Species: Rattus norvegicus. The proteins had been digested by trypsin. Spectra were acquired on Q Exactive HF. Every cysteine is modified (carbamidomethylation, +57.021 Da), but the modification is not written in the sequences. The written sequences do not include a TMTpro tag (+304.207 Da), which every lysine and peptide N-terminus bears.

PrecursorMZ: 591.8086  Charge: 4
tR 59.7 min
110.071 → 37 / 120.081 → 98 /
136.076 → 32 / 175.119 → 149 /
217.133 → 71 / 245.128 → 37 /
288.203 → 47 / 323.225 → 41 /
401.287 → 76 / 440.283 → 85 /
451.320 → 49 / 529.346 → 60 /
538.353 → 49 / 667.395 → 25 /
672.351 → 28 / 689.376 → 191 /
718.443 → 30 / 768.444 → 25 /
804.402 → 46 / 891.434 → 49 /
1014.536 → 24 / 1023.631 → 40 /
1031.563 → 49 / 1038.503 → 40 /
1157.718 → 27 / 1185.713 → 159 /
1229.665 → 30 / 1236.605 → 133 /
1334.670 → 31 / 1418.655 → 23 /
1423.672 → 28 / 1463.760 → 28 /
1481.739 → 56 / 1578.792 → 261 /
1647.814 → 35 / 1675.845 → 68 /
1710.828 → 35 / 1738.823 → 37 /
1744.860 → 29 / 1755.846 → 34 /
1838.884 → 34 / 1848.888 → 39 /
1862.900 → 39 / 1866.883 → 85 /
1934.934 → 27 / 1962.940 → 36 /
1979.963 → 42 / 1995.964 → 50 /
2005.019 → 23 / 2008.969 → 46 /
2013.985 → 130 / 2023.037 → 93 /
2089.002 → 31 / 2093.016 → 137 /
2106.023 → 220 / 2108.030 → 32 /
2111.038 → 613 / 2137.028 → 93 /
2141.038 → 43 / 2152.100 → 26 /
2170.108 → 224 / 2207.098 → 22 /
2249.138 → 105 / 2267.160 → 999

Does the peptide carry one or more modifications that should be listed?
No modifications to list.

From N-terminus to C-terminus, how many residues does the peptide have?
The peptide has 16 residues.

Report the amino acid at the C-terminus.
It is arginine (R).

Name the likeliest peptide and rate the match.
* PPFYYRPTFSDCQLLR | very high

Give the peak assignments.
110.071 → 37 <unassigned> / 120.081 → 98 <immonium F> /
136.076 → 32 <immonium Y> / 175.119 → 149 <y1> /
217.133 → 71 <unassigned> / 245.128 → 37 <unassigned> /
288.203 → 47 <y2> / 323.225 → 41 <unassigned> /
401.287 → 76 <y3> / 440.283 → 85 <unassigned> /
451.320 → 49 <unassigned> / 529.346 → 60 <y4> /
538.353 → 49 <unassigned> / 667.395 → 25 <unassigned> /
672.351 → 28 <y5-NH3> / 689.376 → 191 <y5> /
718.443 → 30 <unassigned> / 768.444 → 25 <unassigned> /
804.402 → 46 <y6> / 891.434 → 49 <y7> /
1014.536 → 24 <unassigned> / 1023.631 → 40 <unassigned> /
1031.563 → 49 <unassigned> / 1038.503 → 40 <y8> /
1157.718 → 27 <unassigned> / 1185.713 → 159 <unassigned> /
1229.665 → 30 <unassigned> / 1236.605 → 133 <y10> /
1334.670 → 31 <unassigned> / 1418.655 → 23 <unassigned> /
1423.672 → 28 <unassigned> / 1463.760 → 28 <unassigned> /
1481.739 → 56 <unassigned> / 1578.792 → 261 <unassigned> /
1647.814 → 35 <unassigned> / 1675.845 → 68 <b11> /
1710.828 → 35 <unassigned> / 1738.823 → 37 <unassigned> /
1744.860 → 29 <unassigned> / 1755.846 → 34 <unassigned> /
1838.884 → 34 <unassigned> / 1848.888 → 39 <y14-NH3> /
1862.900 → 39 <unassigned> / 1866.883 → 85 <unassigned> /
1934.934 → 27 <unassigned> / 1962.940 → 36 <y15> /
1979.963 → 42 <unassigned> / 1995.964 → 50 <unassigned> /
2005.019 → 23 <unassigned> / 2008.969 → 46 <unassigned> /
2013.985 → 130 <unassigned> / 2023.037 → 93 <unassigned> /
2089.002 → 31 <unassigned> / 2093.016 → 137 <unassigned> /
2106.023 → 220 <unassigned> / 2108.030 → 32 <unassigned> /
2111.038 → 613 <unassigned> / 2137.028 → 93 <unassigned> /
2141.038 → 43 <unassigned> / 2152.100 → 26 <unassigned> /
2170.108 → 224 <unassigned> / 2207.098 → 22 <unassigned> /
2249.138 → 105 <unassigned> / 2267.160 → 999 <unassigned>

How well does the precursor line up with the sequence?
Calculation gives m/z 591.8087, hence an error of -0.2 ppm.

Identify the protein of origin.
ArfGAP with dual PH domains 1 (Adap1, A0A8I5ZRW6), residues 140 to 155 (other genes whose proteins hold it: 2).

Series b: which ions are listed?
b11.